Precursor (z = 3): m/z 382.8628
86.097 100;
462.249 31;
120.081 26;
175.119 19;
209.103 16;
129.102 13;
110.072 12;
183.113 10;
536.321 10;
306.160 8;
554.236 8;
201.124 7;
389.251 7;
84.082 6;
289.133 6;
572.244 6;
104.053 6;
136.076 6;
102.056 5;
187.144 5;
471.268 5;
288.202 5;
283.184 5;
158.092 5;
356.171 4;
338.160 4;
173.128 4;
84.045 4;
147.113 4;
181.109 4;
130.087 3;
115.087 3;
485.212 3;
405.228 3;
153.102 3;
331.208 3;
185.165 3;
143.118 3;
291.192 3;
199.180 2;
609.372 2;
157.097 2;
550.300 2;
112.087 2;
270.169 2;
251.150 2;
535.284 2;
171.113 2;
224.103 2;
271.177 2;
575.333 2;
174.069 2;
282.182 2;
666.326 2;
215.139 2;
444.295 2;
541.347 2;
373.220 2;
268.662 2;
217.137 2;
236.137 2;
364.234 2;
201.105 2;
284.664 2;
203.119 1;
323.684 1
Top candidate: HAFESLGVMR, probability 99%
Calculated monoisotopic mass: 1145.5652 Da | Precursor mass error: +1.2 ppm | Explained intensity: 74% | Bond coverage: 8 of 9 | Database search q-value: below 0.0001 | Protein match: Acetyltransferase, GNAT family (MXAN_1062, Q1DDF0) | Stretches of unproven order: H1-A2
Ions assigned:
86.10 immonium L/I
462.25 y4
120.08 immonium F
175.12 y1
209.10 b2
129.10 int GV-CO
110.07 immonium H
183.11 int SL-H2O
306.16 y2
554.24 b5-H2O
201.12 int SL
289.13 y2-NH3
572.24 b5
104.05 immonium M
102.06 immonium E
158.09 y1-NH3
356.17 b3
338.16 b3-H2O
173.13 int SL-CO
84.05 immonium E-H2O
181.11 a2
485.21 b4
405.23 y3
143.12 int LG-CO
157.10 int GV
112.09 immonium R-NH3
171.11 int LG
575.33 y5
203.12 y3 2+

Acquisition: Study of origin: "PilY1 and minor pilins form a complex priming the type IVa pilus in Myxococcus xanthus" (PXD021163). The sample originates from Myxococcus xanthus DK 1622. The sample: strain: DK1622 derivative. The digestion used trypsin. MS instrument: Q Exactive.